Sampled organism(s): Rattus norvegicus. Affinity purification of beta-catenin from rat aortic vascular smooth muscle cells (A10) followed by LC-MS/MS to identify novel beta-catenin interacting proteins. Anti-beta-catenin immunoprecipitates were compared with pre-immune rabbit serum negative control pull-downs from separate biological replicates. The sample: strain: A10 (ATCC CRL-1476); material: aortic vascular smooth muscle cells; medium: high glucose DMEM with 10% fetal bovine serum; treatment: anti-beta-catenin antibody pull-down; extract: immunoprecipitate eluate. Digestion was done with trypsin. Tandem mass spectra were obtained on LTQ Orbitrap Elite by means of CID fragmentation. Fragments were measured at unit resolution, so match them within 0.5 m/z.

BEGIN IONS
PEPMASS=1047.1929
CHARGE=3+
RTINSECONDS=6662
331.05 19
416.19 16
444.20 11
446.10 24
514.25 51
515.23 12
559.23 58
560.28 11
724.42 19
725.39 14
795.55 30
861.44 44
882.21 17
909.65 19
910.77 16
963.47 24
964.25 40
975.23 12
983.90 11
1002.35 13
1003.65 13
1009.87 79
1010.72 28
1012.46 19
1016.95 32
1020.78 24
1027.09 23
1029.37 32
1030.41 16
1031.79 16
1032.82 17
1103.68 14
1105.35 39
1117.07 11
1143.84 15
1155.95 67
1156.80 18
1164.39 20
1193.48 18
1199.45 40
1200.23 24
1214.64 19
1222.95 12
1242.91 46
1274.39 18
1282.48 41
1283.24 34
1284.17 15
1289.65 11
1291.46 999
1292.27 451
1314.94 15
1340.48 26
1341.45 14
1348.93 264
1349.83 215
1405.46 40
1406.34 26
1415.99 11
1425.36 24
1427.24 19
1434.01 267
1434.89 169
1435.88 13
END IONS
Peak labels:
* 514.25 = y5+
* 795.55 = y8+
* 963.47 = y17++
* 1105.35 = y20++
* 1155.95 = y21++
* 1242.91 = y23++
* 1291.46 = y24++
* 861.44 = y24+++
* 1348.93 = y25++
* 1405.46 = y26++
* 1434.01 = y27++
* 559.23 = b5+
* 515.23 = y5+ 13C
* 560.28 = b5+ 13C
Match: IC[Carbamidomethyl]GLDPSSTLGIYFEVVNQHNAPIPQGGR, probability 0.99
Mods: carbamidomethylation on C2 | Formula: C138H215N39O43S | Calculated mass: 3138.5557 Da | Precursor error: +0.4 ppm | Matched intensity: 52% | Cleavages seen: 10 of 28 | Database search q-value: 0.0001 | Species: Rattus norvegicus | Precursor neutral mass: 3138.557 Da | Order not fixed by the main ion series: I1-C2, L10-I12, Y13-N21, A22-I24, P25-R29